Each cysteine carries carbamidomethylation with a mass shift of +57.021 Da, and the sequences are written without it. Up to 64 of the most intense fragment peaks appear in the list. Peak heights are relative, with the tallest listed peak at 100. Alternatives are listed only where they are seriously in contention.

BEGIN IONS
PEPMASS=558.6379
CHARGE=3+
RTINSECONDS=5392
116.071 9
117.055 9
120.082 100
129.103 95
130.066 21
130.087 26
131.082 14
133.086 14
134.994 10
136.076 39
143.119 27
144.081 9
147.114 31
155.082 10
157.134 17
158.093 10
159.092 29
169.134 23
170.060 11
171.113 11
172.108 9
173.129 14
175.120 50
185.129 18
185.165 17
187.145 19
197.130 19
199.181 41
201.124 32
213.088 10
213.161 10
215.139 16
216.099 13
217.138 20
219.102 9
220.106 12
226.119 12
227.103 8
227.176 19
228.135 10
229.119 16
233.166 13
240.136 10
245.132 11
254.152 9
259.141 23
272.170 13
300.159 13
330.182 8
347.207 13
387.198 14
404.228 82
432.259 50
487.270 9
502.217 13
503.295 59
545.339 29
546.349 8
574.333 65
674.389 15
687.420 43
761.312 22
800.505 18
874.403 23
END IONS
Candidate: IMQDSDAILLAVGASR(+14.02) (prob. 50%); alternatively other (prob. 50%)
Neutral mass: 1672.892 Da
Peak assignments: 172.108 -> y1-NH3, 216.099 -> int. GAS, 217.138 -> a2, 228.135 -> int. AVG, 245.132 -> b2, 259.141 -> y2-NH3, 300.159 -> int. DAI, 330.182 -> y3-NH3, 347.207 -> y3, 387.198 -> y4-NH3, 404.228 -> y4, 503.295 -> y5, 574.333 -> y6, 687.420 -> y7, 761.312 -> b7, 800.505 -> y8, 874.403 -> b8

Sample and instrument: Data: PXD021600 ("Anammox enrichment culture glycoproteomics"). The study's record names Candidatus Kuenenia stuttgartensis and Candidatus Brocadia sapporoensis. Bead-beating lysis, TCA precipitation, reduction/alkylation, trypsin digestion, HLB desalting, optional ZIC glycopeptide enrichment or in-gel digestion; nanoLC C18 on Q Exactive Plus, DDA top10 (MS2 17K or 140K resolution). The sample: material: enrichment culture biomass. The enzyme used for digestion was trypsin. MS2 fragmentation method: HCD.